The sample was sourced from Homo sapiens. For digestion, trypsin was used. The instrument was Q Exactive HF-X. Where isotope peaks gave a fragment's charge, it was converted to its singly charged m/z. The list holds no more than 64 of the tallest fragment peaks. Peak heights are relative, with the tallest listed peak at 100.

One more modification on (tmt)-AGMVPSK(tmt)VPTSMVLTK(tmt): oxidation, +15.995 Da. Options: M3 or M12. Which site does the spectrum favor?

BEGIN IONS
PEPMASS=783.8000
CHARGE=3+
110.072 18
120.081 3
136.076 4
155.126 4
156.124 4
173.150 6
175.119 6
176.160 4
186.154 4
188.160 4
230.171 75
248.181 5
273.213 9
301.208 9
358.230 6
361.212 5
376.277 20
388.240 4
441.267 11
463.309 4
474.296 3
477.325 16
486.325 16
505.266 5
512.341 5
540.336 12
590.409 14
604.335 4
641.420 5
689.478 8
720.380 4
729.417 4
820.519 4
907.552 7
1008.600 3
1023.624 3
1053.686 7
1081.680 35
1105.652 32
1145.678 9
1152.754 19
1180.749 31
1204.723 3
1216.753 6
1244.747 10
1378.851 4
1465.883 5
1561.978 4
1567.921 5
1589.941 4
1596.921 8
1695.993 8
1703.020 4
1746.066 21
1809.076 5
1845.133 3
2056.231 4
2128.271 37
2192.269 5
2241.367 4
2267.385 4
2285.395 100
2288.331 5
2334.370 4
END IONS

The site that agrees with y8 at 1105.652, b8 at 1244.747 and y12 at 1746.066 is M3 and not M12. Site: M3. Peptide: (tmt)-AGM(ox)VPSK(tmt)VPTSMVLTK(tmt).

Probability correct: 0.99
Marked peaks: {"cleaved tag": 230.17, "a1": 273.21, "b1": 301.21, "b2": 358.23, "y1": 376.28, "b3-64": 441.27, "y2": 477.33, "b3": 505.27, "b4-64": 540.34, "y3": 590.41, "b4": 604.34, "internal VPSK(tmt)": 641.42, "y4": 689.48, "y5": 820.52, "y6": 907.55, "y7": 1008.60, "b7-64": 1081.68, "y8": 1105.65, "b7": 1145.68, "b8-64": 1180.75, "y9": 1204.72, "a8": 1216.75, "b8": 1244.75, "b10-64": 1378.85, "b11-64": 1465.88, "y10": 1561.98, "b12-64": 1596.92, "b13-64": 1695.99, "y12": 1746.07, "b14-64": 1809.08, "y13": 1845.13}